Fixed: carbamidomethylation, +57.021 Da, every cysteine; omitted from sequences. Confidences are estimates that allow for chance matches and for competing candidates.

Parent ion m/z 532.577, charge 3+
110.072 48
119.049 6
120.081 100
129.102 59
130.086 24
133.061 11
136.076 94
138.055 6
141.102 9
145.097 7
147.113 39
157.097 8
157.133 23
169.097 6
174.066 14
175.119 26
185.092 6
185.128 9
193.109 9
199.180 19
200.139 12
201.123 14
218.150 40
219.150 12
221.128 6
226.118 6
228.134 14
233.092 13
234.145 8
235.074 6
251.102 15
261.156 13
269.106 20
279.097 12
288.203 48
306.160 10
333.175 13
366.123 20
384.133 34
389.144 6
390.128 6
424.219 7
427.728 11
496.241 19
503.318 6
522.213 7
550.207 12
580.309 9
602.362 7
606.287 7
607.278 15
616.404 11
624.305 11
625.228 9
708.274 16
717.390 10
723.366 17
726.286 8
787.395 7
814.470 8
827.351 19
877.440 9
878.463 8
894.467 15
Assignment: HMDPSGTFVQYDAK
Certainty: 99%
Modifications: none | Elemental formula: C70H102N18O23S | Calculated monoisotopic mass: 1594.7086 Da | Bonds covered: 8 of 13 | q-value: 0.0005 | Precursor neutral mass: 1594.709 Da
Annotated peaks:
110.072 48 imm. H
119.049 6 n/a
120.081 100 imm. F
129.102 59 y_1-18
130.086 24 y_1-17
133.061 11 n/a
136.076 94 imm. Y
138.055 6 n/a
141.102 9 n/a
145.097 7 n/a
147.113 39 y_1
157.097 8 PS-28 internal
157.133 23 n/a
169.097 6 n/a
174.066 14 n/a
175.119 26 n/a
185.092 6 PS internal
185.128 9 n/a
193.109 9 n/a
199.180 19 n/a
200.139 12 y_2-18
201.123 14 y_2-17
218.150 40 y_2
219.150 12 n/a
221.128 6 n/a
226.118 6 n/a
228.134 14 VQ internal
233.092 13 n/a
234.145 8 n/a
235.074 6 n/a
251.102 15 YD-28 internal
261.156 13 n/a
269.106 20 b_2
279.097 12 YD internal
288.203 48 n/a
306.160 10 n/a
333.175 13 y_3
366.123 20 b_3-18
384.133 34 b_3
389.144 6 n/a
390.128 6 n/a
424.219 7 n/a
427.728 11 n/a
496.241 19 y_4
503.318 6 n/a
522.213 7 n/a
550.207 12 b_5-18
580.309 9 n/a
602.362 7 n/a
606.287 7 y_5-18
607.278 15 y_5-17
616.404 11 n/a
624.305 11 n/a
625.228 9 n/a
708.274 16 b_7-18
717.390 10 n/a
723.366 17 y_6
726.286 8 b_7
787.395 7 n/a
814.470 8 n/a
827.351 19 n/a
877.440 9 n/a
878.463 8 n/a
894.467 15 n/a

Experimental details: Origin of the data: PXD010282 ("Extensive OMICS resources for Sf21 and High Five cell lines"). The study's record names Spodoptera frugiperda and Trichoplusia ni. Recorded for this sample: strain: Sf21; material: cells; extract: tryptic peptides, high pH reversed-phase prefractionated; method: MaxQuant Andromeda peak list, HCD FTMS. Proteolytic enzyme: trypsin. The software merged each recognised isotope cluster into one peak at charge 1.